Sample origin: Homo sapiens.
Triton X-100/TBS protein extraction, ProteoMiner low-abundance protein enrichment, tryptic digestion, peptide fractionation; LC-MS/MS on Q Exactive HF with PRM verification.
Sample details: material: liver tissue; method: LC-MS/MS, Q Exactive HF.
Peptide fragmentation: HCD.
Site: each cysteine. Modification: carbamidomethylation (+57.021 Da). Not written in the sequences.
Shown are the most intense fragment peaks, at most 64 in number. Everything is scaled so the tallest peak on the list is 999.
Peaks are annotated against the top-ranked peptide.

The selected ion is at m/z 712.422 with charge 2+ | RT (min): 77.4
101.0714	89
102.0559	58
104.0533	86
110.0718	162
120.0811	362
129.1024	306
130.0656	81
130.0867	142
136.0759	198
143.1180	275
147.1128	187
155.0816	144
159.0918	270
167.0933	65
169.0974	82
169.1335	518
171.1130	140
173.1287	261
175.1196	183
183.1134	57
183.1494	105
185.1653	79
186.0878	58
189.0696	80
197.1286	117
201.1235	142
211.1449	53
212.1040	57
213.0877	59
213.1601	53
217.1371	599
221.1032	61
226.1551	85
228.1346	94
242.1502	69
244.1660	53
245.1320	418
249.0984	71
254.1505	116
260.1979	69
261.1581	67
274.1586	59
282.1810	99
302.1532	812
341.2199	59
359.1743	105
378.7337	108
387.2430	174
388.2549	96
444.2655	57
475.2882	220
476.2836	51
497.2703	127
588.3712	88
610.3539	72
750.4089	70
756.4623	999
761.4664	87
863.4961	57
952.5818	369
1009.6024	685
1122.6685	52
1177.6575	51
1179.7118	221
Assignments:
ion	m/z
imm. M	104.05
y1-H2O	129.10
y1-NH3	130.09
int(GI-CO)	143.12
y1	147.11
int(GP)	155.08
int(PA)	169.10
int(PV-CO)	169.13
int(GI)	171.11
int(IS-CO)	173.13
int(IS-H2O)	183.11
int(MG)	189.07
int(PV)	197.13
int(IS)	201.12
a2	217.14
int(GIG)	228.13
int(GAL)	242.15
b2	245.13
int(GPV)	254.15
y2	260.20
a3	274.16
int(PAI)	282.18
b3	302.15
int(MGIG)	359.17
y8²⁺	378.73
y4	388.25
y5	475.29
int(PAISGA)	497.27
y6	588.37
y8	756.46
y10	952.58
y11	1009.60
y13	1179.71
Top candidate: IMGIGPVPAISGALK [firm, 99%]
Modified residues: none
Elemental formula: C65H114N16O17S
Monoisotopic mass: 1422.8269 Da
Intensity explained: 72%
Bond coverage: 10 of 14
From protein: 3-ketoacyl-CoA thiolase, mitochondrial (ACAA2, P42765)
Location: 291-305
Taxon: Homo sapiens
Observed mass: 1422.829 Da
Residues whose order the peaks leave open: I1-M2, P6-V7, P8-A9, G12-A13